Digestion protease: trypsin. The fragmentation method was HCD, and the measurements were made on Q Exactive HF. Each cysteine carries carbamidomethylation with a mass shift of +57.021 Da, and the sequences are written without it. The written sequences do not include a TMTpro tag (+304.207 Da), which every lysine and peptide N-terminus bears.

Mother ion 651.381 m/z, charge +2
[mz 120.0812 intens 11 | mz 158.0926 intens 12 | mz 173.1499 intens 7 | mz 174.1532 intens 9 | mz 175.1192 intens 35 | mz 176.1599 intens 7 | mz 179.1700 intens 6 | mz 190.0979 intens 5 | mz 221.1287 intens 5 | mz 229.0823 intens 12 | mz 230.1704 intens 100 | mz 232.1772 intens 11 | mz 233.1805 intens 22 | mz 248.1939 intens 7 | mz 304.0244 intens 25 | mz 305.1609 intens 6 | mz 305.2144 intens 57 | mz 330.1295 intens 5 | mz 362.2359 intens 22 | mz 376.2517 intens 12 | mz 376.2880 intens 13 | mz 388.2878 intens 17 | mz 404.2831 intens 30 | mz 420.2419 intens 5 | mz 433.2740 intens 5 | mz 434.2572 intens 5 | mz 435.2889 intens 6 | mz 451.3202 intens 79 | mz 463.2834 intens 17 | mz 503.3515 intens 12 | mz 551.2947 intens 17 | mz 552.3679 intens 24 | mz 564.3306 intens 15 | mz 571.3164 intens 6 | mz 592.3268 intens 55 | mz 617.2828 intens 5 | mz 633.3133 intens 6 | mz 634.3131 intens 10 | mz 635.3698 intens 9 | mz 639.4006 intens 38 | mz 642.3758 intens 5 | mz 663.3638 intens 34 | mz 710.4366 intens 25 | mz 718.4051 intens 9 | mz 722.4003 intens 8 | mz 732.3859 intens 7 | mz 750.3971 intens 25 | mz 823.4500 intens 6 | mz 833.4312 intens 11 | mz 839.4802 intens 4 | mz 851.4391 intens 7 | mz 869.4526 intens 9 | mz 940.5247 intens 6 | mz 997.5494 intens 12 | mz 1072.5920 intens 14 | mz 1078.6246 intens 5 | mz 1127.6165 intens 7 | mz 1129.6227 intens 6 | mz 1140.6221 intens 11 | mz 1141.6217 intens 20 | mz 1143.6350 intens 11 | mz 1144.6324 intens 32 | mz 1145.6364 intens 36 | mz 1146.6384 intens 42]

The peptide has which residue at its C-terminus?
K = lysine.

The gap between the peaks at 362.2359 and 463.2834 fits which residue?
The peaks are 101.0475 apart, matching threonine (T) with residue mass 101.0477.

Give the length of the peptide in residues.
Peptide length = 7 residues.

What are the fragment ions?
| m/z | ion |
|---|---|
| 305.2144 | intact tag |
| 362.2359 | b1 |
| 420.2419 | y5++ |
| 435.2889 | a2 |
| 451.3202 | y1 |
| 463.2834 | b2 |
| 552.3679 | y2 |
| 564.3306 | a3 |
| 592.3268 | b3 |
| 635.3698 | a4 |
| 639.4006 | y3 |
| 642.3758 | p-H2O++ |
| 663.3638 | b4 |
| 710.4366 | y4 |
| 722.4003 | a5 |
| 732.3859 | b5-H2O |
| 750.3971 | b5 |
| 823.4500 | a6 |
| 833.4312 | b6-H2O |
| 839.4802 | y5 |
| 851.4391 | b6 |
| 940.5247 | y6 |

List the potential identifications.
{"GTEASTK": "very high"}

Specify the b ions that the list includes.
b1, b2, b3, b4, b5 and b6.